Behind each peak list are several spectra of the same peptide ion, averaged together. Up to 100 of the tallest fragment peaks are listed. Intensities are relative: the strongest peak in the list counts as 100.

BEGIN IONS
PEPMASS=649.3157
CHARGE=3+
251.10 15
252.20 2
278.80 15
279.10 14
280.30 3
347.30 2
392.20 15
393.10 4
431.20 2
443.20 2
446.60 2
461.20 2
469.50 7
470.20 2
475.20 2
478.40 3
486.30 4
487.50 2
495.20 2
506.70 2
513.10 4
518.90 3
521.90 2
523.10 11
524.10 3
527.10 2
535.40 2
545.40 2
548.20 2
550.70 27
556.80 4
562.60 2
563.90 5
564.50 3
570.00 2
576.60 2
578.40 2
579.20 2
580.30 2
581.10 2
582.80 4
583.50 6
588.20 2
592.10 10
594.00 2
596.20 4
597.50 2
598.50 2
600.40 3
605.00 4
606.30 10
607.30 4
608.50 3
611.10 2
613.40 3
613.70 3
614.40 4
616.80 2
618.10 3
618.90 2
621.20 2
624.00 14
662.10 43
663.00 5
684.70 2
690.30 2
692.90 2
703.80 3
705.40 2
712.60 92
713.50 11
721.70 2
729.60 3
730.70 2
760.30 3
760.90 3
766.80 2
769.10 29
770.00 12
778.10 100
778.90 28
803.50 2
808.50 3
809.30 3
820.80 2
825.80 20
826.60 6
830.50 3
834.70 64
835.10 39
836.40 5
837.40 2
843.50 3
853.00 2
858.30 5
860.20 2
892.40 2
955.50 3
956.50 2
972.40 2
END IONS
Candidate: DYLMTPVGNPEGADKPNK
Probability correct: 99%
Matched intensity: 57%; Backbone bonds with an ion: 7 of 17; From protein: Fructose-bisphosphate aldolase (fba1, P36580); Residues: 308-325; Taxon: Schizosaccharomyces pombe; Residues the ladder does not order: D1-Y2, P6-N9, E11-D14, K15-K18
Peaks accounted for: y4 = 486.30, y8 = 858.30, y9 = 955.50, y13^2+ = 662.10, y14^2+ = 712.60, y15^2+ = 778.10, y16^2+ = 834.70, b2 = 278.80, b3 = 392.20, b4 = 523.10, b5 = 624.00, b5-H2O = 606.30, a2 = 251.10, y15-H2O^2+ or y15-NH3^2+ = 769.10, y16-NH3^2+ or y16-H2O^2+ = 825.80, b3 M+1 = 393.10, b4 M+1 = 524.10, b5-H2O M+1 = 607.30, y9 M+1 = 956.50

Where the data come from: In terms of species, the sample is from Schizosaccharomyces pombe. The technique used to fragment the peptides was CID. Fragment m/z values are accurate only to about 0.5.